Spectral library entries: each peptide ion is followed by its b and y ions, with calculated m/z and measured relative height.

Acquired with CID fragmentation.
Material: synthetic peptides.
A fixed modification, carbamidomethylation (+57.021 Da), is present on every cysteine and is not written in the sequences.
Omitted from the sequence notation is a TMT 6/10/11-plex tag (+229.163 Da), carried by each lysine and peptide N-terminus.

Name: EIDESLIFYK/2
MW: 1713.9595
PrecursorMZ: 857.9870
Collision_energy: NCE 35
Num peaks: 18
359.213 25 b1
376.276 26 y1
472.297 14 b2
539.339 40 y2
587.324 100 b3
686.407 77 y3
716.366 26 b4
799.492 37 y4
803.398 25 b5
912.576 14 y5
916.482 45 b6
999.608 28 y6
1029.567 52 b7
1128.650 68 y7
1176.635 25 b8
1243.677 23 y8
1339.698 12 b9
1356.761 17 y9

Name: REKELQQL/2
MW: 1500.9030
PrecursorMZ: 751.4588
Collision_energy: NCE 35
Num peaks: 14
386.271 7 b1
501.303 17 y4
515.314 5 b2
557.853 9 b5 2+
558.827 2 y7 2+
621.882 45 b6 2+
630.346 7 y5
685.911 100 b7 2+
872.572 1 b3
987.604 10 y6
1001.614 5 b4
1114.698 4 b5
1116.646 5 y7
1242.757 7 b6

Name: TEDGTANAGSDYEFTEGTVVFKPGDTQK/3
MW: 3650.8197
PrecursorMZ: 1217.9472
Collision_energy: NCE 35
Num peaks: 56
376.276 6 y1
460.260 4 b2
504.334 3 y2
575.287 36 b3
605.382 37 y3
616.374 8 y7 2+
632.309 2 b4
689.908 9 y8 2+
720.409 4 y4
733.357 7 b5
739.443 9 y9 2+
777.430 4 y5
788.977 5 y10 2+
804.394 10 b6
839.501 4 y11 2+
868.011 15 y12 2+
874.483 96 y6
918.437 12 b7
932.533 4 y13 2+
983.057 6 y14 2+
989.474 16 b8
1046.495 6 b9
1056.591 12 y15 2+
1121.112 4 y16 2+
1133.527 6 b10
1202.644 13 y17 2+
1231.741 16 y7
1248.554 29 b11
1260.157 3 y18 2+
1303.673 4 y19 2+
1332.184 10 y20 2+
1367.702 14 y21 2+
1378.809 27 y8
1389.679 100 b22 2+
1411.617 7 b12
1424.724 7 y22 2+
1460.242 5 y23 2+
1466.716 3 b24 2+
1477.878 21 y9
1510.766 2 y24 2+
1524.230 54 b25 2+
1539.277 62 y25 2+
1540.660 32 b13
1574.754 2 b26 2+
1576.946 3 y10
1596.791 6 y26 2+
1638.783 4 b27 2+
1661.312 4 y27 2+
1677.994 2 y11
1687.729 7 b14
1735.015 6 y12
1788.776 2 b15
1864.058 2 y13
1917.819 5 b16
1965.106 2 y14
1974.840 2 b17

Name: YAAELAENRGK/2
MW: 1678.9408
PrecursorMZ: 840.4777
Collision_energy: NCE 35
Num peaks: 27
376.276 15 y1
393.234 36 b1
416.746 2 y5 2+
433.297 30 y2
452.264 2 y6 2+
464.271 44 b2
508.806 18 y7 2+
535.308 37 b3
573.327 5 y8 2+
589.398 11 y3
608.846 3 y9 2+
624.333 21 b9 2+
644.365 13 y10 2+
652.843 8 b10 2+
664.350 100 b4
703.441 98 y4
777.434 51 b5
848.472 26 b6
903.521 48 y6
977.514 70 b7
1016.605 64 y7
1091.557 7 b8
1145.648 25 y8
1216.685 31 y9
1247.658 12 b9
1287.722 38 y10
1304.680 10 b10

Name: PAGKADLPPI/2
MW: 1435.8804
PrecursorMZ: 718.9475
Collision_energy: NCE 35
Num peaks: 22
229.155 6 y2
326.207 22 y3
327.223 3 b1
398.260 2 b2
439.292 6 y4
442.292 1 b5 2+
455.282 1 b3
499.805 100 b6 2+
554.318 1 y5
555.840 3 y9 2+
556.347 45 b7 2+
604.874 29 b8 2+
625.356 2 y6
653.400 20 b9 2+
812.539 1 b4
883.577 2 b5
982.613 1 y7
998.604 27 b6
1039.635 2 y8
1110.672 4 y9
1111.688 40 b7
1208.740 1 b8

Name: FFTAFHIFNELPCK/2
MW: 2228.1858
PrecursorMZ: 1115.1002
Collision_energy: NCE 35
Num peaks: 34
376.276 13 y1
377.239 8 b1
524.307 11 b2
536.306 6 y2
547.305 1 b7 2+
568.802 3 y7 2+
625.355 16 b3
633.359 100 y3
677.861 1 b9 2+
696.392 31 b4
742.382 3 b10 2+
746.443 31 y4
798.924 2 b11 2+
843.460 48 b5
847.451 1 b12 2+
853.450 2 y12 2+
875.486 11 y5
926.984 2 y13 2+
927.466 3 b13 2+
980.519 60 b6
989.529 20 y6
1093.603 41 b7
1136.597 44 y7
1240.672 15 b8
1249.681 26 y8
1354.715 12 b9
1386.740 33 y9
1483.757 30 b10
1533.809 13 y10
1596.841 39 b11
1604.846 6 y11
1705.893 5 y12
1852.962 3 y13
1853.925 4 b13